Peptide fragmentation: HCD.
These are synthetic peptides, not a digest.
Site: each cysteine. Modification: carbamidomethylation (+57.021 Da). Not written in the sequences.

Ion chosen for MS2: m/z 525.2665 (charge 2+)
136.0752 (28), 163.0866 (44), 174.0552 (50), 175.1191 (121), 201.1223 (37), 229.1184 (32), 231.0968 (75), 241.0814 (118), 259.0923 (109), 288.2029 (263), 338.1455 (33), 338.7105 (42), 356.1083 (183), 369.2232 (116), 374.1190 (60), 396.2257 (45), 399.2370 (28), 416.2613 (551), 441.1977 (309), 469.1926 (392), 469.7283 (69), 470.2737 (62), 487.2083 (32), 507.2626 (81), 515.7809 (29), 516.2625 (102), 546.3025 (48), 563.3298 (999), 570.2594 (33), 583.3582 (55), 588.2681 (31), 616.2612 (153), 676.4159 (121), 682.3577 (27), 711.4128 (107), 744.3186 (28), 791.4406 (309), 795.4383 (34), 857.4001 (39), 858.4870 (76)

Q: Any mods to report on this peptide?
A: No, there is none to report.

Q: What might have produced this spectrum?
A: EEDLFQLR
Confidence in the match: 0.99

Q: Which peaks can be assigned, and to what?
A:
175.1191: y1
288.2029: y2
416.2613: y3
563.3298: y4
676.4159: y5
338.7105: y5^2
791.4406: y6
396.2257: y6^2
259.0923: b2
374.1190: b3
487.2083: b4
399.2370: y3-NH3
546.3025: y4-NH3
241.0814: b2-H2O
356.1083: b3-H2O
469.1926: b4-H2O
616.2612: b5-H2O
744.3186: b6-H2O
857.4001: b7-H2O
231.0968: a2
516.2625: precursor-H2O^2
201.1223: int(DL-CO)
229.1184: int(DL)

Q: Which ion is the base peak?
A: That's y4 at m/z 563.3298, in other words the last 4 residues (FQLR), charge 1+.